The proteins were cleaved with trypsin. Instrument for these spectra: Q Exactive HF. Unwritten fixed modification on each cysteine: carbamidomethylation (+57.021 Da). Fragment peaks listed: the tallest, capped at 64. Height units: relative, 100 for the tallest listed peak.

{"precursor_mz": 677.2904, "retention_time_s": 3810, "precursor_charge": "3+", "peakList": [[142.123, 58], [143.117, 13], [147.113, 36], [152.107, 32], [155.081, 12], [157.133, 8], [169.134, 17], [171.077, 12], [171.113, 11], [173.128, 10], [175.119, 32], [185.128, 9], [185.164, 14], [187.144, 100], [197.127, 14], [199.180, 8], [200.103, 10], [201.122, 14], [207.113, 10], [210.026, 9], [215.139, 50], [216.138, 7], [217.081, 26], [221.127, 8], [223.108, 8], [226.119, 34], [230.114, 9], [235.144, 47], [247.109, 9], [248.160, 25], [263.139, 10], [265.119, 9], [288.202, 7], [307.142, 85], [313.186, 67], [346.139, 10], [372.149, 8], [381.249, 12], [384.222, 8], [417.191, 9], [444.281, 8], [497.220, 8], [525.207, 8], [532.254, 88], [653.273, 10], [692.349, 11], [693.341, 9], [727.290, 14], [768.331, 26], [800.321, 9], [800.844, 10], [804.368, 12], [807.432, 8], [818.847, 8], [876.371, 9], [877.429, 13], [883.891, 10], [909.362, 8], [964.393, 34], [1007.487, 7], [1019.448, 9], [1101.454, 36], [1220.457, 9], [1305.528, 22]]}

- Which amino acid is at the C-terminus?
  That is lysine (K).

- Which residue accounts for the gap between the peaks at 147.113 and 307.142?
  Gap 160.029: cysteine (C) with carbamidomethylation, residue mass 160.031.

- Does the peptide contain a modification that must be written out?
  Yes, the peptide has oxidation on M6.

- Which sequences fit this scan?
  LTDTFM(ox)GFHCGNTPQCK
Certainty: 99%
Alternative assignments: n/a

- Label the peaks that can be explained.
  147.113 (y1), 187.144 (a2), 197.127 (b2-H2O), 215.139 (b2), 216.138 (b2 isotope), 307.142 (y2), 417.191 (y3-H2O), 532.254 (y4), 653.273 (y11++), 768.331 (y13-CH4SO++), 800.321 (y13++), 804.368 (y7), 964.393 (y8), 1101.454 (y9), 1305.528 (y11)